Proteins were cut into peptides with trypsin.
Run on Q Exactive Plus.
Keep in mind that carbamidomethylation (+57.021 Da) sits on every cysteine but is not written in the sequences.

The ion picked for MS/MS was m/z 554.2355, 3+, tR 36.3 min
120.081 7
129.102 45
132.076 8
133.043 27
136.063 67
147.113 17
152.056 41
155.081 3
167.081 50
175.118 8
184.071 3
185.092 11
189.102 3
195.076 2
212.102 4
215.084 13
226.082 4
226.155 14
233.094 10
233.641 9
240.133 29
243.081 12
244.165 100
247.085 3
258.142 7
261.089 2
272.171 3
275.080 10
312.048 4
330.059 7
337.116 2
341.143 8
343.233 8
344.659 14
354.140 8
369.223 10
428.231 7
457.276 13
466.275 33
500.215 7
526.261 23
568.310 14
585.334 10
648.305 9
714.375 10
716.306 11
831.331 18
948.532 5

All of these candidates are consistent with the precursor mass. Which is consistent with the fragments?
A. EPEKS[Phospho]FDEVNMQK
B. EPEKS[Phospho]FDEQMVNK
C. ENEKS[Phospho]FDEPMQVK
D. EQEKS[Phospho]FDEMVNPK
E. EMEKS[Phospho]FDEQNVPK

It's E: EMEKS[Phospho]FDEQNVPK.

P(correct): 99%
Annotated peaks:
m/z 120.08: F immonium
m/z 129.10: y_1-H2O
m/z 147.11: y_1
m/z 226.16: y_2-H2O
m/z 233.09: a_2
m/z 243.08: b_2-H2O
m/z 244.17: y_2
m/z 261.09: b_2
m/z 343.23: y_3
m/z 457.28: y_4
m/z 500.22: b_4-H2O
m/z 568.31: y_5-NH3
m/z 585.33: y_5
m/z 714.38: y_6